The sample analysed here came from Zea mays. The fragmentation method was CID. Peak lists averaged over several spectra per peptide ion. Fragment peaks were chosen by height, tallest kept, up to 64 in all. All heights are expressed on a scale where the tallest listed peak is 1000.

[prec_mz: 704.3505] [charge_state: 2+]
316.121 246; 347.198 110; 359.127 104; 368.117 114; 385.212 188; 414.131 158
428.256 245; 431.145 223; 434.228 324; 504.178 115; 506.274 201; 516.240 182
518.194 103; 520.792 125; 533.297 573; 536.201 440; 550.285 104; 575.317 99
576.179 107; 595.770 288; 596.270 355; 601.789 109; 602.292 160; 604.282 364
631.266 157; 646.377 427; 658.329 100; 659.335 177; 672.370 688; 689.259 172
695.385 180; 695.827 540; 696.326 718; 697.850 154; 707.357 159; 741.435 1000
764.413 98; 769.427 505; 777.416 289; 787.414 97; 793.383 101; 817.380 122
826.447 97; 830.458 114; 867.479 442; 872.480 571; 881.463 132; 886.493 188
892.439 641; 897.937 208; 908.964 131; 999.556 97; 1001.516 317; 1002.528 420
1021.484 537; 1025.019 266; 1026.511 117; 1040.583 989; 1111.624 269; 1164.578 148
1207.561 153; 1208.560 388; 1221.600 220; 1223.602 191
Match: SIWEDMIVSTAR (99%)
Modifications: none
Calculated monoisotopic mass: 1406.6864 Da
Explained intensity: 34%
Stretches of unproven order: S1-I2, T10-R12
Assignments: 347.198 -> y3, 434.228 -> y4, 533.297 -> y5, 646.377 -> y6, 777.416 -> y7, 892.439 -> y8, 1021.484 -> y9, 1207.561 -> y10, 604.282 -> y10++, 516.240 -> b4, 631.266 -> b5, 595.770 -> y10-NH3++, 695.827 -> p-NH3++, 431.145 -> WED internal, 596.270 -> y10-NH3++ 13C, 696.326 -> p-NH3++ 13C